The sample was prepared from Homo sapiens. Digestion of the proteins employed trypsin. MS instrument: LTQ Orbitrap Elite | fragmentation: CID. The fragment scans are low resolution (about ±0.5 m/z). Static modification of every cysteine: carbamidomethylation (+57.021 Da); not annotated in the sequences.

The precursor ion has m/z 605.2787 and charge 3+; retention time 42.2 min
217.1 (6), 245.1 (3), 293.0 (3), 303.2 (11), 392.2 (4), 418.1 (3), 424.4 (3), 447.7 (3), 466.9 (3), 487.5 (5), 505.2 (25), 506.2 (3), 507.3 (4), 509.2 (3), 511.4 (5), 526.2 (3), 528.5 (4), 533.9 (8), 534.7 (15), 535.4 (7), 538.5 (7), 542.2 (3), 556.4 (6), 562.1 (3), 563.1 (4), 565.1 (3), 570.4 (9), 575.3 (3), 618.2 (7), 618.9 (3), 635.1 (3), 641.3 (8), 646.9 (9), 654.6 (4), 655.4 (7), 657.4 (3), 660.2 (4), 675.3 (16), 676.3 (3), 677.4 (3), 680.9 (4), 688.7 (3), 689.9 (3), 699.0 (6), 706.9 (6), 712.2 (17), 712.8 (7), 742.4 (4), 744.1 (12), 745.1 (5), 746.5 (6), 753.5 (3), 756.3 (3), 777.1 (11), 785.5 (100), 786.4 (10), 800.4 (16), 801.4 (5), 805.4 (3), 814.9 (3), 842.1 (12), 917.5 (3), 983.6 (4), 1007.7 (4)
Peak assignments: 303.2 (y2) | 418.1 (y3) | 505.2 (y4) | 675.3 (y6) | 746.5 (y7) | 712.2 (y13 2+) | 785.5 (y14 2+) | 842.1 (y15 2+) | 245.1 (b2) | 392.2 (b3) | 507.3 (b4) | 534.7 (b9 2+) | 570.4 (b10 2+) | 655.4 (b12 2+) | 756.3 (b14 2+) | 217.1 (a2) | 506.2 (y4 isotope) | 676.3 (y6 isotope)
Proposed peptide: MLFDKN(deam)GNM(ox)AGISDQR
Confidence: strong, 85%
Other possibilities: MLFDKNGN(deam)M(ox)AGISDQR [very weak, 10%]
Positional isomers that this scan does not fully resolve.
Mods: deamidation on N6 and oxidation on M9
Elemental formula: C74H120N22O27S2
Calculated monoisotopic mass: 1812.8135 Da
Error: +0.4 ppm
Bonds covered: 9 of 15
From protein: Heparin cofactor 2 (SERPIND1, P05546)
Protein positions: 416-431
Organism: Homo sapiens
Neutral mass: 1812.814 Da